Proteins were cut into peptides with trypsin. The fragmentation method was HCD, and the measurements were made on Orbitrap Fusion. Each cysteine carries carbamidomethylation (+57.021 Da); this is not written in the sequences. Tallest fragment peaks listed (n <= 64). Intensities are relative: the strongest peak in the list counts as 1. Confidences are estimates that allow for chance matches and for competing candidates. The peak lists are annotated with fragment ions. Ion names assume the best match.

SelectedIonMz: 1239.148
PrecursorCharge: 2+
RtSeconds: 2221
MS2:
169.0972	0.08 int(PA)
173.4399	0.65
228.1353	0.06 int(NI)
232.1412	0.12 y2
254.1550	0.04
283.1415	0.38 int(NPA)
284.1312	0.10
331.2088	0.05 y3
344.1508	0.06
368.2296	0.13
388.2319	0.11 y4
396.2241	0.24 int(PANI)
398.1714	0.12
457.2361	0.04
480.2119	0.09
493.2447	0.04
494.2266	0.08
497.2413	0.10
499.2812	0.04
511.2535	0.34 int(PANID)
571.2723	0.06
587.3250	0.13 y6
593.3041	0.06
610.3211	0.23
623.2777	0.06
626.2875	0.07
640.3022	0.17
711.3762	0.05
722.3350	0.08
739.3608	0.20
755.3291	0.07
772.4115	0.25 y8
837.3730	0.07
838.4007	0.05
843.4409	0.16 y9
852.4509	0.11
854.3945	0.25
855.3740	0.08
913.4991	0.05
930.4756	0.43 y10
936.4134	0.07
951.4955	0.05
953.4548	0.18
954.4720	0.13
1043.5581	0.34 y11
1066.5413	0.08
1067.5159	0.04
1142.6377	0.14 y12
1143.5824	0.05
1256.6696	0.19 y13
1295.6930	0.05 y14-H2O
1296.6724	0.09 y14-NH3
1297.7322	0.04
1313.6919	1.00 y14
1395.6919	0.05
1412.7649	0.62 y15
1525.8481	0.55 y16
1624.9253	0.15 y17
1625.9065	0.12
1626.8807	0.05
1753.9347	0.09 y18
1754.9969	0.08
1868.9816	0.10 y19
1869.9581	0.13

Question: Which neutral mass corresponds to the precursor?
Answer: The calculation (m/z − 1.00728) × 2 returns 2476.281 Da.

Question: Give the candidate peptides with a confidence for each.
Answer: VNPANIDEVIVGNVLSAGQAQGVGR - high

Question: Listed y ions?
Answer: y2, y3, y4, y6, y8, y9, y10, y11, y12, y13, y14, y15, y16, y17, y18 and y19.

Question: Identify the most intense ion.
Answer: m/z 1313.6919 corresponds to y14, i.e. the last 14 residues (GNVLSAGQAQGVGR), charge 1+.

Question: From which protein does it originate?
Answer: Acetyl-CoA C-acetyltransferase (HMPREF3221_00011, A0A133PG01), residues 43 to 67.